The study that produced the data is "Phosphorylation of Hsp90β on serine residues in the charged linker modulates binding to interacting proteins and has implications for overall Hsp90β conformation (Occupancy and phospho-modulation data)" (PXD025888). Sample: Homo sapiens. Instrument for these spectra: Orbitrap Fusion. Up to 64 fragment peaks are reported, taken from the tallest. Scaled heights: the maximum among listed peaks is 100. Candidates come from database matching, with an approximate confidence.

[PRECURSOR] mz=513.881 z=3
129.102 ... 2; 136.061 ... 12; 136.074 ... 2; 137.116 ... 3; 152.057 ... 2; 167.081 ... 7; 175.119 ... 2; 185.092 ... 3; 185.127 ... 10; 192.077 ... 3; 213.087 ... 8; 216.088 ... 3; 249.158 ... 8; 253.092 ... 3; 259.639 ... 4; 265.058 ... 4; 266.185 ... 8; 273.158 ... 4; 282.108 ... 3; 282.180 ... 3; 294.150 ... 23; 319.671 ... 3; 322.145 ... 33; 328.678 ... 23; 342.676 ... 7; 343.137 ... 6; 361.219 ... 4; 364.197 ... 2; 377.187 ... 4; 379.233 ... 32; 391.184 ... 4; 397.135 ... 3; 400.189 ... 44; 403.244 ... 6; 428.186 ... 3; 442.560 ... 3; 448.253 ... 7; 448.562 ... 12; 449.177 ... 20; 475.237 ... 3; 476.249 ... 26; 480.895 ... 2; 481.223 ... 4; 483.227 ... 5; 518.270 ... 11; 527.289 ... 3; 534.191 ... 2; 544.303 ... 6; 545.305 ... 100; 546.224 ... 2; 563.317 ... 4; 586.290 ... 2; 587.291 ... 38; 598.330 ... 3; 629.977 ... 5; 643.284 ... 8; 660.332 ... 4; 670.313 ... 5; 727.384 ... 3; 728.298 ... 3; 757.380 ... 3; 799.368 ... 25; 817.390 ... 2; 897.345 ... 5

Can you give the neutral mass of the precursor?
First m/z − 1.00728, then × 3: 1538.621 Da.

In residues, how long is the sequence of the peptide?
Its length is 12 residues.

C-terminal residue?
Arginine [R].

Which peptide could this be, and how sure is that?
{"VR[Label:13C(6)15N(4)]HDS[Phospho]PDPS[Phospho]PPR[Label:13C(6)15N(4)]": 0.99}

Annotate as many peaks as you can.
185.092 -> int(PD-CO), 185.127 -> y1, 213.087 -> int(PD), 249.158 -> b2-NH3, 253.092 -> int(HD), 259.639 -> b4^2, 265.058 -> int(S[Phospho]P), 266.185 -> b2, 273.158 -> y5-H3PO4^2, 282.180 -> y2, 294.150 -> b5-H3PO4^2, 322.145 -> y5^2, 342.676 -> b6-H3PO4^2, 343.137 -> b5^2, 361.219 -> y3-H2O, 379.233 -> y3, 400.189 -> b7-H3PO4^2, 403.244 -> b3, 428.186 -> y7^2, 448.253 -> y4-H3PO4, 449.177 -> b7^2, 481.223 -> precursor-H3PO4^3, 518.270 -> b4, 545.305 -> y5-H3PO4, 587.291 -> b5-H3PO4, 643.284 -> y5, 660.332 -> y6-H3PO4, 757.380 -> y7-H3PO4, 799.368 -> b7-H3PO4, 897.345 -> b7

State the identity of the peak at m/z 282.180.
The peak at m/z 282.180 belongs to y2, i.e. the last 2 residues (PR), charge 1+.

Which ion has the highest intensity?
m/z: 545.305 | Ion: y5-H3PO4 | Description: the last 5 residues (PSPPR), charge 1+ after loss of phosphoric acid